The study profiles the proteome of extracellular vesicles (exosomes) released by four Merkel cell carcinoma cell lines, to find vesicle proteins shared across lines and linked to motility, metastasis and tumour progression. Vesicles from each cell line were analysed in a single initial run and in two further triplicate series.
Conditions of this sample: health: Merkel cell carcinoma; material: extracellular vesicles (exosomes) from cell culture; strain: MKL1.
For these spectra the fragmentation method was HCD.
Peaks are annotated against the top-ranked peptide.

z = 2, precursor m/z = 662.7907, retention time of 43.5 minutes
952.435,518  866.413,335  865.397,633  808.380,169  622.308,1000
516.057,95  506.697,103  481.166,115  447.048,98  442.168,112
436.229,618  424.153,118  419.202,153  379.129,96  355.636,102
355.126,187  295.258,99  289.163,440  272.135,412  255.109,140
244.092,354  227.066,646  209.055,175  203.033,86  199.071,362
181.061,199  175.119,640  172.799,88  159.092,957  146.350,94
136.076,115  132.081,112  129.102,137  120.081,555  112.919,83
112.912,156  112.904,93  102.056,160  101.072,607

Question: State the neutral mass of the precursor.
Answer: The neutral mass is 1323.567 Da, from (m/z − 1.00728) × 2.

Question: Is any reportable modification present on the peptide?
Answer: No reportable modification.

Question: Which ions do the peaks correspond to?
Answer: [(175.119, "y1"), (289.163, "y2"), (436.229, "y3"), (622.308, "y4"), (808.380, "y5"), (865.397, "y6"), (952.435, "y7"), (272.135, "y2-NH3"), (419.202, "y3-NH3"), (227.066, "b2-H2O"), (355.126, "b3-H2O"), (102.056, "a1"), (244.092, "internal DQ"), (101.072, "immonium Q"), (120.081, "immonium F"), (159.092, "immonium W")]

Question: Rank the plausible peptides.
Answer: EDQSGWWFNR (confidence 0.99)

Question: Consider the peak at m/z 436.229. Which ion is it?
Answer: The ion y3 accounts for m/z 436.229: the last 3 residues (FNR), charge 1+.

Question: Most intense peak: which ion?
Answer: The identity of the m/z 622.308 peak is y4: the last 4 residues (WFNR), charge 1+.